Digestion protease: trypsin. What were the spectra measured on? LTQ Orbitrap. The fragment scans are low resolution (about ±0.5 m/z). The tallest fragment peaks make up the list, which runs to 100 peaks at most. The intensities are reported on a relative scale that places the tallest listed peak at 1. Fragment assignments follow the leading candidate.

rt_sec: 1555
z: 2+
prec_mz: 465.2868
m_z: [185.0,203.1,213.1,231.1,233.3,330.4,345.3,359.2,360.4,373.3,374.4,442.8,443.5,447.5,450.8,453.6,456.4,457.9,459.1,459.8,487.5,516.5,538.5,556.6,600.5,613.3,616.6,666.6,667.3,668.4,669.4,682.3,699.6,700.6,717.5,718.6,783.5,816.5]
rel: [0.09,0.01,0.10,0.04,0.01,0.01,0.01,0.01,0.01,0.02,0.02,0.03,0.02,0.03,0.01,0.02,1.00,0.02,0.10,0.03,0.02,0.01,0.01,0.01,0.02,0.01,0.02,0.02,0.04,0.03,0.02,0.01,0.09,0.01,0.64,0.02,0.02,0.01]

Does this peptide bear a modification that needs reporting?
The answer is no.

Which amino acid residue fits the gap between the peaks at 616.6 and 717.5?
The spacing comes out at 100.9. That corresponds to threonine (T), residue mass 101.0.

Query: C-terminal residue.
Lysine (K)

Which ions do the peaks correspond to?
m/z 374.4: y4
m/z 616.6: y6 +EI
m/z 717.5: y7 +T
m/z 213.1: b2 +LV
m/z 783.5: b8
m/z 699.6: y7-H2O
m/z 185.0: a2
m/z 456.4: parent-H2O 2+
m/z 700.6: y7-H2O isotope
m/z 718.6: y7 isotope

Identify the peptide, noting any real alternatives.
LVTEIGAVK 99%

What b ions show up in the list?
b2 and b8.

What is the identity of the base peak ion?
It is parent-H2O 2+ at m/z 456.4: the whole peptide after loss of water.

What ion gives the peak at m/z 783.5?
At m/z 783.5: b8, corresponding to the first 8 residues (LVTEIGAV), charge 1+.